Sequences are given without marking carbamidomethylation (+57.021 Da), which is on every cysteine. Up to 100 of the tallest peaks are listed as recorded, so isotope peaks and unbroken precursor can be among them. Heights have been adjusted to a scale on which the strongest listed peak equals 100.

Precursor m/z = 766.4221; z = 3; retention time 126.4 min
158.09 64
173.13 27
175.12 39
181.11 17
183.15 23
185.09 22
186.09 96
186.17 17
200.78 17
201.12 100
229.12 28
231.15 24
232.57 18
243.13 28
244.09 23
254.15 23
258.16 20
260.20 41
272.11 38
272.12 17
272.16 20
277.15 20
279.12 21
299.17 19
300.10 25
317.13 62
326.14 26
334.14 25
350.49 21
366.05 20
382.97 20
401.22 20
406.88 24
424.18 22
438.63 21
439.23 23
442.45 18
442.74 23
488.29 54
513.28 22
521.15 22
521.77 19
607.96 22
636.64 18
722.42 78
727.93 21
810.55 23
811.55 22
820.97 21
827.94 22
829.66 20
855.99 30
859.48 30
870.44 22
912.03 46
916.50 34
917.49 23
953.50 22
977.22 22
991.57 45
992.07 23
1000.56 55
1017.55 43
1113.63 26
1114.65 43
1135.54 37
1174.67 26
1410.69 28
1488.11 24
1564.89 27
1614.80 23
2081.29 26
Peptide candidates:
- NAMSALAANNLLLGLRGEPMIK	fairly high
Formula: C99H173N29O29S2; Monoisotopic mass: 2296.2395 Da; Share of listed intensity explained: 24%; Protein: Glyoxylate reductase/hydroxypyruvate reductase (grhprb, A0A8C4IWT2); Organism: Dicentrarchus labrax; Neutral mass: 2296.244 Da; Order taken from the database: N1-A2, S4-A5, L6-L12, G14-E18, P19-M20, I21-K22
Ions assigned:
ion	m/z
a2	158.09
b2	186.09
int SAL-H2O	254.15
y2	260.20
int SAL	272.16
b3-NH3	300.10
b3	317.13
y4	488.29
y17^2	912.03
y9	1000.56
y10	1113.63

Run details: The sample derives from Dicentrarchus labrax. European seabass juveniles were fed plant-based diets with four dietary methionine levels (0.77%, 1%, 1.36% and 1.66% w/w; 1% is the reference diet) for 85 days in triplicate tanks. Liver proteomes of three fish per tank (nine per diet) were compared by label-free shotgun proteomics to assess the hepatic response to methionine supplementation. Recorded for this sample: material: liver; time: 85 days of feeding. Peptides were produced with trypsin as the protease. The instrument in this experiment was Q Exactive.